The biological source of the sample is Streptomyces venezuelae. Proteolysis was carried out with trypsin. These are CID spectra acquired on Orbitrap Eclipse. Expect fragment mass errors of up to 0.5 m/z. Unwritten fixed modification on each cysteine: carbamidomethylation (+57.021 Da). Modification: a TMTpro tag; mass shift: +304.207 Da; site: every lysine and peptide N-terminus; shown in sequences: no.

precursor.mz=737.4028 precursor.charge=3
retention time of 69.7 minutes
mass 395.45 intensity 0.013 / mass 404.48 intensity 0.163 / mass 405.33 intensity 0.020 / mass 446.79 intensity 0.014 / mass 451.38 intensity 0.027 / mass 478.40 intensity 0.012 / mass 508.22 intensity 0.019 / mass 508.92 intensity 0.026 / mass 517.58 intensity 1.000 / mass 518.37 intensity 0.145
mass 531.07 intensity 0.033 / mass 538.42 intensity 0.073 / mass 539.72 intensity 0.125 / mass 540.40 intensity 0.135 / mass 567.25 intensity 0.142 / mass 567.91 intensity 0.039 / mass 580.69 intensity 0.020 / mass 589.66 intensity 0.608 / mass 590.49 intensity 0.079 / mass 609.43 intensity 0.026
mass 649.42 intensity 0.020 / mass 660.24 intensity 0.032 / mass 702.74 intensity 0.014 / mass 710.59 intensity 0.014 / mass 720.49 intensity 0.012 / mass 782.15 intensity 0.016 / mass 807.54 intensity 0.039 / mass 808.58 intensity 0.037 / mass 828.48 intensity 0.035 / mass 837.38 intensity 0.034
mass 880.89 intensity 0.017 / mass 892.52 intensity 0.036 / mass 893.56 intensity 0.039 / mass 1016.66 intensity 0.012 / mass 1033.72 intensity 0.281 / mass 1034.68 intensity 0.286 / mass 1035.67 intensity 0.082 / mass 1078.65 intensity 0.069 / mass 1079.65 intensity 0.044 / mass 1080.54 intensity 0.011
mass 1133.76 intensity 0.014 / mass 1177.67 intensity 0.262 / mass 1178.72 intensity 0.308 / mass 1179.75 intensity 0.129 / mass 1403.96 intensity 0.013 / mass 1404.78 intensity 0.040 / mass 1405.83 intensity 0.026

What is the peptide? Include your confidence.
SGSIDGAWVPEPTASK
Confidence: 0.85
Next best: SGSLDGAWVPEPTASK (0.15)

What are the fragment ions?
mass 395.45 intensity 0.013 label none / mass 404.48 intensity 0.163 label y5^2+ / mass 405.33 intensity 0.020 label none / mass 446.79 intensity 0.014 label none / mass 451.38 intensity 0.027 label y1 / mass 478.40 intensity 0.012 label none / mass 508.22 intensity 0.019 label none / mass 508.92 intensity 0.026 label none / mass 517.58 intensity 1.000 label y7^2+ / mass 518.37 intensity 0.145 label none
mass 531.07 intensity 0.033 label b8-18^2+ / mass 538.42 intensity 0.073 label y2 / mass 539.72 intensity 0.125 label b8^2+ / mass 540.40 intensity 0.135 label none / mass 567.25 intensity 0.142 label y8^2+ / mass 567.91 intensity 0.039 label none / mass 580.69 intensity 0.020 label none / mass 589.66 intensity 0.608 label b9^2+ / mass 590.49 intensity 0.079 label none / mass 609.43 intensity 0.026 label y3
mass 649.42 intensity 0.020 label b4 / mass 660.24 intensity 0.032 label y9^2+ / mass 702.74 intensity 0.014 label none / mass 710.59 intensity 0.014 label none / mass 720.49 intensity 0.012 label none / mass 782.15 intensity 0.016 label none / mass 807.54 intensity 0.039 label y5 / mass 808.58 intensity 0.037 label none / mass 828.48 intensity 0.035 label none / mass 837.38 intensity 0.034 label none
mass 880.89 intensity 0.017 label none / mass 892.52 intensity 0.036 label b7 / mass 893.56 intensity 0.039 label none / mass 1016.66 intensity 0.012 label none / mass 1033.72 intensity 0.281 label y7 / mass 1034.68 intensity 0.286 label none / mass 1035.67 intensity 0.082 label none / mass 1078.65 intensity 0.069 label b8 / mass 1079.65 intensity 0.044 label b8 iso1 / mass 1080.54 intensity 0.011 label none
mass 1133.76 intensity 0.014 label none / mass 1177.67 intensity 0.262 label b9 / mass 1178.72 intensity 0.308 label none / mass 1179.75 intensity 0.129 label none / mass 1403.96 intensity 0.013 label none / mass 1404.78 intensity 0.040 label none / mass 1405.83 intensity 0.026 label none